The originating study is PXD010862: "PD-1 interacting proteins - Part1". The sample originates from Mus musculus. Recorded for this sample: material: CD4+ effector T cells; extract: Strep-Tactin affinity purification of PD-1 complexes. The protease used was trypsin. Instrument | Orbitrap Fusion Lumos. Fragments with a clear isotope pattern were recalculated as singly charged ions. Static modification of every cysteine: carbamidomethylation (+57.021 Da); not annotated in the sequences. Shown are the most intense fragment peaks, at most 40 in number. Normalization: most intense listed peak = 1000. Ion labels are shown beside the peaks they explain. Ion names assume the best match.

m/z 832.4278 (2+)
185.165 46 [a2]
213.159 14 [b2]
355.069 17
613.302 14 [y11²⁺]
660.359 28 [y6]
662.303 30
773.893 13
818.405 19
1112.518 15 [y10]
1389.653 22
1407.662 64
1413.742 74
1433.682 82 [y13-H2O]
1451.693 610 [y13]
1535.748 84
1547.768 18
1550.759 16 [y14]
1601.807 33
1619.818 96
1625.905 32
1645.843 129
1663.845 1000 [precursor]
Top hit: LVPELDTVVPLESSK plus a calcium ion in place of two protons (+37.947 Da), site not determined
Confidence: 0.40
Precursor neutral mass: 1662.841 Da